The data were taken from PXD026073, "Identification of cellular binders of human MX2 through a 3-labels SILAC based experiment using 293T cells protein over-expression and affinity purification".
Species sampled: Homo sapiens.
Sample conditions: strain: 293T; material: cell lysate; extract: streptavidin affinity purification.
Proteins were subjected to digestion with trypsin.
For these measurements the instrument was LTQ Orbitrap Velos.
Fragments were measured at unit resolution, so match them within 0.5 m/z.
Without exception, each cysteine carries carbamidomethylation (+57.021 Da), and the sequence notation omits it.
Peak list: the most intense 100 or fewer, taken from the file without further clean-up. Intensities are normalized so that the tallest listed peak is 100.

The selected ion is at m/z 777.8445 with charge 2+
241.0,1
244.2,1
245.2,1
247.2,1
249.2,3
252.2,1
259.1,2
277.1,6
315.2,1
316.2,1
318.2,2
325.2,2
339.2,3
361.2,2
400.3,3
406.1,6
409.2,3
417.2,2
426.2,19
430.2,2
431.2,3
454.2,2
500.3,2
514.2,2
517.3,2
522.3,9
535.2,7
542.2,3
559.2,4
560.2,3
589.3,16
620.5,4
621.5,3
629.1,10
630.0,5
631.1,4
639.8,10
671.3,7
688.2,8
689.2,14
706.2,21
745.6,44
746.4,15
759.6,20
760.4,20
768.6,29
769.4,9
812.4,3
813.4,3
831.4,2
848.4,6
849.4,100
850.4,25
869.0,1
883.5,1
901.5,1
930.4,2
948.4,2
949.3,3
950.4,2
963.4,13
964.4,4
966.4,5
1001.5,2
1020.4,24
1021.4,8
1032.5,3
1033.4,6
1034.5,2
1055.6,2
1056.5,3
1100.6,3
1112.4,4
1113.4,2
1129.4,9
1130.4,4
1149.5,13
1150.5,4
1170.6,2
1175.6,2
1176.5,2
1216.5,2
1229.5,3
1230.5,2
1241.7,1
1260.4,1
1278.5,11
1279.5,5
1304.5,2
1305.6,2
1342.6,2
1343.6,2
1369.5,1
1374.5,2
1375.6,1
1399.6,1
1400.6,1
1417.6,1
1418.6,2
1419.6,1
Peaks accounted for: 252.2 (y2 +AR(+6)) | 339.2 (y3 +S) | 426.2 (y4 +S) | 589.3 (y5 +Y) | 849.4 (y7 +PY) | 963.4 (y8 +N) | 1020.4 (y9 +G) | 1149.5 (y10 +E) | 1278.5 (y11 +E) | 639.8 (y11²⁺) | 277.1 (b2 +FE) | 406.1 (b3 +E) | 535.2 (b4 +E) | 706.2 (b6 +GN) | 966.4 (b8 +PY) | 1129.4 (b9 +Y) | 1216.5 (b10 +S) | 1374.5 (b12 +SA) | 409.2 (y4-NH3) | 831.4 (y7-H2O) | 517.3 (b4-H2O) | 688.2 (b6-H2O) | 689.2 (b6-NH3) | 949.3 (b8-NH3) | 1112.4 (b9-NH3) | 249.2 (a2) | 768.6 (precursor-H2O²⁺) | 850.4 (y7 13C) | 950.4 (b8-NH3 13C) | 964.4 (y8 13C) | 1021.4 (y9 13C) | 1113.4 (b9-NH3 13C) | 1130.4 (b9 13C) | 1150.5 (y10 13C) | 1279.5 (y11 13C) | 1375.6 (b12 13C)
Candidate: FEEEGNPYYSSAR(+6)
Posterior probability: 0.99
Modified residues: a heavy SILAC label on R13; Elemental formula: C62[13C]6H93N17O25; Calculated mass: 1553.6730 Da; Mass error: +0.9 ppm; Matched intensity: 60%; Bond coverage: 10 of 12; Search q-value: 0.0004; Protein match: Methylcrotonoyl-CoA carboxylase beta chain, mitochondrial (MCCC2, Q9HCC0); Species: Homo sapiens; Stretches of unproven order: F1-E2, P7-Y8